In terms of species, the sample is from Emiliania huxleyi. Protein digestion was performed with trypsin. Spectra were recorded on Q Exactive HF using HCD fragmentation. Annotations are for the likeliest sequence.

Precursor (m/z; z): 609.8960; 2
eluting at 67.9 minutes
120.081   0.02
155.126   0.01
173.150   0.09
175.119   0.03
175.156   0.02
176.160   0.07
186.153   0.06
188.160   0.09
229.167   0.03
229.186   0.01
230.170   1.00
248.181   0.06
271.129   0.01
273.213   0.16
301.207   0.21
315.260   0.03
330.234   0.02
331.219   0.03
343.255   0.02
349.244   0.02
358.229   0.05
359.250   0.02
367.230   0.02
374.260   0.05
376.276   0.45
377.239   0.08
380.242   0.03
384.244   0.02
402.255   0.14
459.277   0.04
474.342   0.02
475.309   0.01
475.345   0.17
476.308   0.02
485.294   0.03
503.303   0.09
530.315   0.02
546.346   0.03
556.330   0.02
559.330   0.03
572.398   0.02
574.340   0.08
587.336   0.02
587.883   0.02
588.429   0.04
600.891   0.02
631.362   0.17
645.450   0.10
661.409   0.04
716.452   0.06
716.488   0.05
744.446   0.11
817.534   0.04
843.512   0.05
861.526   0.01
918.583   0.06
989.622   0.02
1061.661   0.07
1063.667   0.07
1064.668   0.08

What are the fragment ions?
376.276 y1
475.345 y2
588.429 y3
645.450 y4
716.488 y5
817.534 y6
918.583 y7
301.207 b1
402.255 b2
503.303 b3
574.340 b4
631.362 b5
744.446 b6
843.512 b7
359.250 y1-NH3
384.244 b2-H2O
485.294 b3-H2O
556.330 b4-H2O
273.213 a1
374.260 a2
475.309 a3
546.346 a4
716.452 a6
600.891 prec-H2O²⁺
230.170 tag ion

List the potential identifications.
1. (+229.16)-ATTAGLVK(+229.16) (0.99)

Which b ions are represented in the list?
b1, b2, b3, b4, b5, b6 and b7.